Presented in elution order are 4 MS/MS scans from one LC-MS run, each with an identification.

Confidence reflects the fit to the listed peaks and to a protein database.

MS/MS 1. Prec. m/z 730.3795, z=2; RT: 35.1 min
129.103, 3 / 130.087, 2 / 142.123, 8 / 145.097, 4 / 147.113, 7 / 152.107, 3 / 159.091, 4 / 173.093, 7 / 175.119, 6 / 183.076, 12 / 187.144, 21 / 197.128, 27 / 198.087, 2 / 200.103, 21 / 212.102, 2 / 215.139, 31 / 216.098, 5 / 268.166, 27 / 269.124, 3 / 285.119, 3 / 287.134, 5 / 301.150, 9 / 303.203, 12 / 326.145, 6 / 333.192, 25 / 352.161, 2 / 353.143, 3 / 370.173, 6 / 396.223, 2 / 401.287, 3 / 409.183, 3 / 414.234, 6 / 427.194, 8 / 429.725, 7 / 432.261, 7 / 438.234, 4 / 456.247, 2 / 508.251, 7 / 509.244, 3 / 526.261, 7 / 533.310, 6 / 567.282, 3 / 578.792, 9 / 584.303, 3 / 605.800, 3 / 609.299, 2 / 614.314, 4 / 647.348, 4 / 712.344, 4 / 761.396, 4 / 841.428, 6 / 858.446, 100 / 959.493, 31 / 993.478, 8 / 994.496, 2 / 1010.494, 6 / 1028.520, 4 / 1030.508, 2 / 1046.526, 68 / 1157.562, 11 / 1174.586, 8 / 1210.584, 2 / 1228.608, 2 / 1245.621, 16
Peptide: LTAQSTPNNTVWK [99%]
Explained peaks:
129.103, 3 = y1-H2O / 130.087, 2 = y1-NH3 / 142.123, 8 = ? / 145.097, 4 = int. TA-CO / 147.113, 7 = y1 / 152.107, 3 = ? / 159.091, 4 = imm(W) / 173.093, 7 = int. TA / 175.119, 6 = ? / 183.076, 12 = ? / 187.144, 21 = a2 / 197.128, 27 = b2-H2O / 198.087, 2 = int. QS-H2O / 200.103, 21 = int. AQ / 212.102, 2 = int. PN / 215.139, 31 = b2 / 216.098, 5 = int. QS / 268.166, 27 = b3-H2O / 269.124, 3 = int. AQS-H2O / 285.119, 3 = ? / 287.134, 5 = int. AQS / 301.150, 9 = int. TAQ / 303.203, 12 = ? / 326.145, 6 = int. PNN / 333.192, 25 = y2 / 352.161, 2 = ? / 353.143, 3 = ? / 370.173, 6 = ? / 396.223, 2 = b4-H2O / 401.287, 3 = ? / 409.183, 3 = ? / 414.234, 6 = b4 / 427.194, 8 = int. TPNN / 429.725, 7 = y7(2+) / 432.261, 7 = y3 / 438.234, 4 = ? / 456.247, 2 = ? / 508.251, 7 = ? / 509.244, 3 = ? / 526.261, 7 = int. PNNTV / 533.310, 6 = y4 / 567.282, 3 = ? / 578.792, 9 = y10-H2O(2+) / 584.303, 3 = b6-H2O / 605.800, 3 = ? / 609.299, 2 = ? / 614.314, 4 = y11-H2O(2+) / 647.348, 4 = y5 / 712.344, 4 = int. PNNTVW / 761.396, 4 = y6 / 841.428, 6 = ? / 858.446, 100 = y7 / 959.493, 31 = y8 / 993.478, 8 = ? / 994.496, 2 = ? / 1010.494, 6 = b10-H2O / 1028.520, 4 = ? / 1030.508, 2 = ? / 1046.526, 68 = y9 / 1157.562, 11 = y10-NH3 / 1174.586, 8 = y10 / 1210.584, 2 = ? / 1228.608, 2 = ? / 1245.621, 16 = y11

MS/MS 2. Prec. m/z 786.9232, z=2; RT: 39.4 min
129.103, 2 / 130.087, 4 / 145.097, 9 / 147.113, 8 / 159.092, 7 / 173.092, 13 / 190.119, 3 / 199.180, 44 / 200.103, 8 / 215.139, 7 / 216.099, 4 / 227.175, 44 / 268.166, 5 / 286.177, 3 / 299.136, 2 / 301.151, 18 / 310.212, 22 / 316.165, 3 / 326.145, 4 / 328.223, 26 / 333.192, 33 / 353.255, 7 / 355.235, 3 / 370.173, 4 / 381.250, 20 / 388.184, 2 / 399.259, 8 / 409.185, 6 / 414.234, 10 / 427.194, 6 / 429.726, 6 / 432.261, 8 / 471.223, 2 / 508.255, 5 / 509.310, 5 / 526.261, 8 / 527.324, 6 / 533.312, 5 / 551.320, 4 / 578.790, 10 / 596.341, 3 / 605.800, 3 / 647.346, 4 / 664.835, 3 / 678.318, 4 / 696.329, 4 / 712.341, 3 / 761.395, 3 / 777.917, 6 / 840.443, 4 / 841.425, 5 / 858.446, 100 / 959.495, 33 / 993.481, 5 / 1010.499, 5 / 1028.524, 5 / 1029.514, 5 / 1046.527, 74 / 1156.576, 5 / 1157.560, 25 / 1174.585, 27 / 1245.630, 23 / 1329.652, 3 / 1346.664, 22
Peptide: LLTAQSTPNNTVWK [99%]
Explained peaks:
129.103, 2 = y1-H2O / 130.087, 4 = y1-NH3 / 145.097, 9 = int. TA-CO / 147.113, 8 = y1 / 159.092, 7 = imm(W) / 173.092, 13 = int. TA / 190.119, 3 = ? / 199.180, 44 = a2 / 200.103, 8 = int. AQ / 215.139, 7 = int. LT / 216.099, 4 = int. QS / 227.175, 44 = b2 / 268.166, 5 = int. LTA-H2O / 286.177, 3 = int. LTA / 299.136, 2 = ? / 301.151, 18 = int. TAQ / 310.212, 22 = b3-H2O / 316.165, 3 = y2-NH3 / 326.145, 4 = int. PNN / 328.223, 26 = b3 / 333.192, 33 = y2 / 353.255, 7 = ? / 355.235, 3 = ? / 370.173, 4 = ? / 381.250, 20 = b4-H2O / 388.184, 2 = int. TAQS / 399.259, 8 = b4 / 409.185, 6 = ? / 414.234, 10 = int. LTAQ / 427.194, 6 = int. TPNN / 429.726, 6 = y7(2+) / 432.261, 8 = y3 / 471.223, 2 = ? / 508.255, 5 = ? / 509.310, 5 = b5-H2O / 526.261, 8 = int. PNNTV / 527.324, 6 = b5 / 533.312, 5 = y4 / 551.320, 4 = ? / 578.790, 10 = y10-H2O(2+) / 596.341, 3 = b6-H2O / 605.800, 3 = ? / 647.346, 4 = y5 / 664.835, 3 = y12-H2O(2+) / 678.318, 4 = ? / 696.329, 4 = ? / 712.341, 3 = int. PNNTVW / 761.395, 3 = y6 / 777.917, 6 = p-H2O(2+) / 840.443, 4 = y7-H2O / 841.425, 5 = y7-NH3 / 858.446, 100 = y7 / 959.495, 33 = y8 / 993.481, 5 = ? / 1010.499, 5 = ? / 1028.524, 5 = y9-H2O / 1029.514, 5 = ? / 1046.527, 74 = y9 / 1156.576, 5 = y10-H2O / 1157.560, 25 = y10-NH3 / 1174.585, 27 = y10 / 1245.630, 23 = y11 / 1329.652, 3 = y12-NH3 / 1346.664, 22 = y12

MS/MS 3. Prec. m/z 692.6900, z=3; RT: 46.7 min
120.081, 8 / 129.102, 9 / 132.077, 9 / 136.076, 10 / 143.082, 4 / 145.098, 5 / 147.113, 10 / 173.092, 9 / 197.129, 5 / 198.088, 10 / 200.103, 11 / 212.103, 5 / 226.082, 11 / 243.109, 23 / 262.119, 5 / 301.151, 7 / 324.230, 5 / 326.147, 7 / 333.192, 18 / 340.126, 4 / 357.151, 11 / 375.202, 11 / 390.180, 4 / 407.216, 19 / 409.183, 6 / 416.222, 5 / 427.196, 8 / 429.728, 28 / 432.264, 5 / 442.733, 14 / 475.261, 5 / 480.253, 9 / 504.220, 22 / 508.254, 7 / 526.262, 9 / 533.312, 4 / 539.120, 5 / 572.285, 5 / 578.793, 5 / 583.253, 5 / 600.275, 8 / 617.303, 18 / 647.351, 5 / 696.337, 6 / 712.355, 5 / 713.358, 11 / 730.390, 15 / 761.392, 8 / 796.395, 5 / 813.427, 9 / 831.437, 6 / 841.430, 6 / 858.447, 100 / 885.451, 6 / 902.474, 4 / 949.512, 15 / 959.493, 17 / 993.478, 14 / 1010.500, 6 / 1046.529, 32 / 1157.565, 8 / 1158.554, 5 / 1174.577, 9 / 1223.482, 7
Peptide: NQNFLLTAQSTPNNTVWK [99%]
Explained peaks:
120.081, 8 = imm(F) / 129.102, 9 = y1-H2O / 132.077, 9 = ? / 136.076, 10 = ? / 143.082, 4 = ? / 145.098, 5 = int. TA-CO / 147.113, 10 = y1 / 173.092, 9 = int. TA / 197.129, 5 = ? / 198.088, 10 = ? / 200.103, 11 = int. AQ / 212.103, 5 = int. PN / 226.082, 11 = b2-NH3 / 243.109, 23 = b2 / 262.119, 5 = int. NF / 301.151, 7 = int. TAQ / 324.230, 5 = ? / 326.147, 7 = int. PNN / 333.192, 18 = y2 / 340.126, 4 = b3-NH3 / 357.151, 11 = b3 / 375.202, 11 = int. NFL / 390.180, 4 = int. QNF / 407.216, 19 = ? / 409.183, 6 = ? / 416.222, 5 = ? / 427.196, 8 = int. TPNN / 429.728, 28 = y7(2+) / 432.264, 5 = y3 / 442.733, 14 = ? / 475.261, 5 = ? / 480.253, 9 = y8(2+) / 504.220, 22 = b4 / 508.254, 7 = ? / 526.262, 9 = int. PNNTV / 533.312, 4 = y4 / 539.120, 5 = ? / 572.285, 5 = ? / 578.793, 5 = y10-H2O(2+) / 583.253, 5 = ? / 600.275, 8 = b5-NH3 / 617.303, 18 = b5 / 647.351, 5 = y5 / 696.337, 6 = ? / 712.355, 5 = ? / 713.358, 11 = b6-NH3 / 730.390, 15 = b6 / 761.392, 8 = y6 / 796.395, 5 = ? / 813.427, 9 = b7-H2O / 831.437, 6 = b7 / 841.430, 6 = ? / 858.447, 100 = y7 / 885.451, 6 = b8-NH3 / 902.474, 4 = b8 / 949.512, 15 = ? / 959.493, 17 = y8 / 993.478, 14 = ? / 1010.500, 6 = ? / 1046.529, 32 = y9 / 1157.565, 8 = y10-NH3 / 1158.554, 5 = ? / 1174.577, 9 = y10 / 1223.482, 7 = ?

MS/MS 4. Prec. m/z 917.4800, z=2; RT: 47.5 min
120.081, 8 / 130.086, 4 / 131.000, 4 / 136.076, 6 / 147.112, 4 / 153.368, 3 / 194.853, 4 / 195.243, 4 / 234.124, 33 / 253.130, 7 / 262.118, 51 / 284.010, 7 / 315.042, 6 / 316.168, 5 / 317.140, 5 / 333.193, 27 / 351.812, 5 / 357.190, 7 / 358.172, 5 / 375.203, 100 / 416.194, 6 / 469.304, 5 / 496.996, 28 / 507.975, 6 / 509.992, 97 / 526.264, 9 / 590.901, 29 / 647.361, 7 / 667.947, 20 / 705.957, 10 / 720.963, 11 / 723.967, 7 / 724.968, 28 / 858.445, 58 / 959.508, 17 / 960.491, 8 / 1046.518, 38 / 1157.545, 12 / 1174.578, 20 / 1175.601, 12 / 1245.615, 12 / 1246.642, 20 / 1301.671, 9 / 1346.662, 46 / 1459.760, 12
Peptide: NFLLTAQSTPNNTVWK [99%]
Explained peaks:
120.081, 8 = imm(F) / 130.086, 4 = y1-NH3 / 131.000, 4 = ? / 136.076, 6 = ? / 147.112, 4 = y1 / 153.368, 3 = ? / 194.853, 4 = ? / 195.243, 4 = ? / 234.124, 33 = a2 / 253.130, 7 = ? / 262.118, 51 = b2 / 284.010, 7 = ? / 315.042, 6 = ? / 316.168, 5 = y2-NH3 / 317.140, 5 = ? / 333.193, 27 = y2 / 351.812, 5 = ? / 357.190, 7 = b3-H2O / 358.172, 5 = b3-NH3 / 375.203, 100 = b3 / 416.194, 6 = ? / 469.304, 5 = ? / 496.996, 28 = ? / 507.975, 6 = ? / 509.992, 97 = ? / 526.264, 9 = int. PNNTV / 590.901, 29 = ? / 647.361, 7 = y5 / 667.947, 20 = ? / 705.957, 10 = ? / 720.963, 11 = ? / 723.967, 7 = ? / 724.968, 28 = ? / 858.445, 58 = y7 / 959.508, 17 = y8 / 960.491, 8 = ? / 1046.518, 38 = y9 / 1157.545, 12 = y10-NH3 / 1174.578, 20 = y10 / 1175.601, 12 = ? / 1245.615, 12 = y11 / 1246.642, 20 = ? / 1301.671, 9 = b12 / 1346.662, 46 = y12 / 1459.760, 12 = y13

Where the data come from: Species: Homo sapiens. Fragmentation used: HCD.